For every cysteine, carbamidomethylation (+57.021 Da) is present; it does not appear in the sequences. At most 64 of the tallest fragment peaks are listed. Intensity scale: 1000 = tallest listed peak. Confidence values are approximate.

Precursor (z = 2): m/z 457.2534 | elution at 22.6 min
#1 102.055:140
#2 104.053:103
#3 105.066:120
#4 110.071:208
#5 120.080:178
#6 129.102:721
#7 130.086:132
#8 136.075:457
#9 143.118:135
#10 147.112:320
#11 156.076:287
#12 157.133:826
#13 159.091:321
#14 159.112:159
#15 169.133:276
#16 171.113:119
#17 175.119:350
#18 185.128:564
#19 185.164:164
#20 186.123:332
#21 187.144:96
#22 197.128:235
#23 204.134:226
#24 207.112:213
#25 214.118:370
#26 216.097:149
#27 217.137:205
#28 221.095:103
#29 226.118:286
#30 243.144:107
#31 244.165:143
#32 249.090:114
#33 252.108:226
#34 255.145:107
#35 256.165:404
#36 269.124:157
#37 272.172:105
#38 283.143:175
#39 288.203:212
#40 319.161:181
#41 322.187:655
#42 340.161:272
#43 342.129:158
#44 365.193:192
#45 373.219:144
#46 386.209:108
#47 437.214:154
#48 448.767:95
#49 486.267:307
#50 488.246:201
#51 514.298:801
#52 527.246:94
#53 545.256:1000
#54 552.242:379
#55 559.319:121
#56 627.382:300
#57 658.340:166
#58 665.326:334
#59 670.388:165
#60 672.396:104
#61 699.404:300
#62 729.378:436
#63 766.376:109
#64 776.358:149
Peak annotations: 102.055 = imm(E), 129.102 = y1-H2O, 130.086 = y1-NH3, 147.112 = y1, 157.133 = a2, 185.128 = b2, 186.123 = y2-H2O, 204.134 = y2, 256.165 = b3, 319.161 = y3, 342.129 = int(PED), 365.193 = y7++, 527.246 = y5-H2O, 545.256 = y5, 658.340 = y6, 729.378 = y7
Peptide call: ALALPEDGK
Match probability: 0.99
Modified residues: none
Monoisotopic mass: 912.4916 Da
Precursor mass error: +0.7 ppm
Bond coverage: 6 of 8
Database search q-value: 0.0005
Species: Arabidopsis thaliana
Specificity: one end was not made by the enzyme
Residues whose order the peaks leave open: A1-L2, P5-E6

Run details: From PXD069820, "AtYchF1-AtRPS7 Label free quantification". The sample originates from Arabidopsis thaliana. Conditions of this sample: material: whole seedlings; time: 11 days old. Proteolysis: trypsin. Which instrument and fragmentation? Orbitrap Fusion Lumos and HCD.